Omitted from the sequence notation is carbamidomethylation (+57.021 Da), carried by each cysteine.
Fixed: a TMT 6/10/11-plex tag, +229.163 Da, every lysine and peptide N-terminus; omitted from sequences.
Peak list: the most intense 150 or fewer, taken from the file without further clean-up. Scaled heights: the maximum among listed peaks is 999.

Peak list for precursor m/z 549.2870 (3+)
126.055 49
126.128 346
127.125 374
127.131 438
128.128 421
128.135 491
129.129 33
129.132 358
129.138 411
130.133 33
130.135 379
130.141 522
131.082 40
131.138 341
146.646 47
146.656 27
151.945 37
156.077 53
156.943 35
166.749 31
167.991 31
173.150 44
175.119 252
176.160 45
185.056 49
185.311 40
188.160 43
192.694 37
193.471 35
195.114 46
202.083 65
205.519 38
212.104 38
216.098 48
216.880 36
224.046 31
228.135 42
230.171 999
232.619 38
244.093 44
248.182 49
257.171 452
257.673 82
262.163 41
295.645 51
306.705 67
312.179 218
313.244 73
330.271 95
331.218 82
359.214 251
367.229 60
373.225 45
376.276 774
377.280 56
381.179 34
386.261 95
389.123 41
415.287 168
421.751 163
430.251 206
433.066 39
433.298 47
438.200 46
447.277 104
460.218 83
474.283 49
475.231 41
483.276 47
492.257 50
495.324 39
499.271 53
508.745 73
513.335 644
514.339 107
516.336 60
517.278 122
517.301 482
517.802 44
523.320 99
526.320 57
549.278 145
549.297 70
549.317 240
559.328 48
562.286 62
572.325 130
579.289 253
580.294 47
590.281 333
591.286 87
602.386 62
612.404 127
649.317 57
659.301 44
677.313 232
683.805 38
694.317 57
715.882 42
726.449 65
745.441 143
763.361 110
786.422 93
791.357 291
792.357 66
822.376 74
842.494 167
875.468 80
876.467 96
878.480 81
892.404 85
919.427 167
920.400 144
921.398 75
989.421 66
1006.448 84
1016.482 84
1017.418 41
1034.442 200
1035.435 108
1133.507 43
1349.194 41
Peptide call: EACSNENVHK (confidence 99%)
Molecular formula: C62[13C]8H114N18[15N]2O23S; Share of listed intensity explained: 62%; Backbone bonds with an ion: 9 of 9; Protein's organism: Mus musculus; Residues whose order the peaks leave open: none
Identified fragments:
- reporter ion, 126.13
- reporter ion, 127.13
- reporter ion, 127.13
- reporter ion, 128.13
- reporter ion, 128.14
- reporter ion, 129.13
- reporter ion, 129.13
- reporter ion, 129.14
- reporter ion, 130.13
- reporter ion, 130.14
- reporter ion, 130.14
- reporter ion, 131.14
- whole tag, 230.17
- y2^2+, 257.17
- y2^2+ iso1, 257.67
- y3^2+, 306.71
- a1, 331.22
- b1, 359.21
- y1, 376.28
- y1 iso1, 377.28
- b2, 430.25
- y2-H2O, 495.32
- y2, 513.34
- y2 iso1, 514.34
- a3, 562.29
- b3, 590.28
- b3 iso1, 591.29
- y3, 612.40
- a4, 649.32
- b4-H2O, 659.30
- b4, 677.31
- y4, 726.45
- a5, 763.36
- b5, 791.36
- b5 iso1, 792.36
- a6, 892.40
- b6, 920.40
- b6 iso1, 921.40
- a7, 1006.45
- b7-NH3, 1017.42
- b7, 1034.44
- b8, 1133.51

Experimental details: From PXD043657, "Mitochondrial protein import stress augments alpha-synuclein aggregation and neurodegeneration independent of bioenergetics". Sampled organism(s): Mus musculus. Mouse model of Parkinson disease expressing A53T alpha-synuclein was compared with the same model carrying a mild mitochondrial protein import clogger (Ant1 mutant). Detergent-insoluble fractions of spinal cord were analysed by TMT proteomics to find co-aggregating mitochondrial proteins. Sample details: material: spinal cord, Triton X-100 insoluble fraction; extract: 0.5% Triton X-100 insoluble fraction. Protease used: trypsin. Spectra were acquired on Orbitrap Fusion Lumos.